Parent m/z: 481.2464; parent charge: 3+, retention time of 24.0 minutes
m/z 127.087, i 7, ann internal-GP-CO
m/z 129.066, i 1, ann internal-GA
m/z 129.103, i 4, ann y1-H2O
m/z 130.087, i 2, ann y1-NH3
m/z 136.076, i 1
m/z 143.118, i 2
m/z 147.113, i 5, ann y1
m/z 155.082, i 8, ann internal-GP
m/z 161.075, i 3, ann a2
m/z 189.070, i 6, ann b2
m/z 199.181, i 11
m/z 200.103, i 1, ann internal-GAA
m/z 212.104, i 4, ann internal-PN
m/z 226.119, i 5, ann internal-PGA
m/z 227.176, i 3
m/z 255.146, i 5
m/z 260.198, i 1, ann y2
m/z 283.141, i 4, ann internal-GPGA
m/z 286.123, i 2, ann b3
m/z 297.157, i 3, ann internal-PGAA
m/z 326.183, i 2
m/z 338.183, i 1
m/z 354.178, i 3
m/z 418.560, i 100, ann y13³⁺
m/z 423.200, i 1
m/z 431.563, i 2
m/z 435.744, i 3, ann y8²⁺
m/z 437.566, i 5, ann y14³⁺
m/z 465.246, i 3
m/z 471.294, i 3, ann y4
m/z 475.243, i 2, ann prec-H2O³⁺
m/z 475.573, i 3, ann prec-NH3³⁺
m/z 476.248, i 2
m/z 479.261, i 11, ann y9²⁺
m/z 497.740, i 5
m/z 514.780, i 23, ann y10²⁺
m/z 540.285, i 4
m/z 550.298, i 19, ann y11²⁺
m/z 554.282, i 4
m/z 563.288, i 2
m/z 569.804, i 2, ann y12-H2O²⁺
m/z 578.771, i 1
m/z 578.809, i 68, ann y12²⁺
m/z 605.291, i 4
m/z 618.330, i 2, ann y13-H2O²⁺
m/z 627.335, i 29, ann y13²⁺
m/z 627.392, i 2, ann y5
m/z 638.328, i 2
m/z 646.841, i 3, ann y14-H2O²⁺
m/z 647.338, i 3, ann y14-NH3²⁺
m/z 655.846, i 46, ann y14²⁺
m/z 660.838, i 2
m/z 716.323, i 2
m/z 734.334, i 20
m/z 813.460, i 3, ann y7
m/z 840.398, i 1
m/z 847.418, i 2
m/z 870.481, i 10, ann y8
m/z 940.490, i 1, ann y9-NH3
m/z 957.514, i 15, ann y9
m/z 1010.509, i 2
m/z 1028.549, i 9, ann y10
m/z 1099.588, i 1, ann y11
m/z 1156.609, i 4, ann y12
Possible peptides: {"MGPGAASGGERPNLK": "almost certain, 99%"}
Mods: none
Calculated monoisotopic mass: 1440.7143 Da
Precursor mass error: +2.1 ppm
Intensity explained: 83%
Backbone bonds with an ion: 12 of 14
Order taken from the database: G9-E10, P12-N13
Probably mixed in: LIEEETAR/2 at m/z 480.75, with b2 227.176, y4 476.248, y5 605.291, y6 734.334, y7 847.418

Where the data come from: Source species: Cricetulus griseus. The enzyme used for digestion was trypsin. Peptides were fragmented with HCD and the spectra were recorded on Orbitrap Eclipse.